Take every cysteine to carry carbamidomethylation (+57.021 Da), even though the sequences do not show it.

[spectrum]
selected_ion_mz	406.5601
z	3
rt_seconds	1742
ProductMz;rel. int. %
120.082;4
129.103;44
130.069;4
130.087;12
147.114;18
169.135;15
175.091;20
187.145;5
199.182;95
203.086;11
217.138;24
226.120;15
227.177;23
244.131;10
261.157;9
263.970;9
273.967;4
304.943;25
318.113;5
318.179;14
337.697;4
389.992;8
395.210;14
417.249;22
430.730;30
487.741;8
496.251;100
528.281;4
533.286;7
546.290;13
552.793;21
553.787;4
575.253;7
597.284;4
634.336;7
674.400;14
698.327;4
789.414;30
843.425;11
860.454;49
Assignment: IIMADKEVGNK
Confidence: almost certain
Mods: none
Error: +8.1 ppm
Share of listed intensity explained: 78%
Backbone bonds with an ion: 10 of 10
Protein's organism: Homo sapiens
Observed mass: 1216.658 Da
Fragment assignments: 496.25 y9²⁺ | 199.18 a2 | 860.45 y8 | 129.10 y1-H2O | 430.73 y8²⁺ | 789.41 y7 | 227.18 b2 | 417.25 y4 | 552.79 y10²⁺ | 175.09 internal-MA-CO | 147.11 y1 | 395.21 y7²⁺ | 318.18 y3 | 546.29 y5 | 130.09 y1-NH3 | 203.09 internal-MA | 843.43 y8-NH3 | 244.13 y2-NH3 | 261.16 y2 | 487.74 y9-NH3²⁺ | 318.11 internal-MAD | 528.28 y5-H2O | 337.70 y6²⁺

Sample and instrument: Biological source: Homo sapiens. Digestion of the proteins employed trypsin. Spectra were acquired by HCD fragmentation.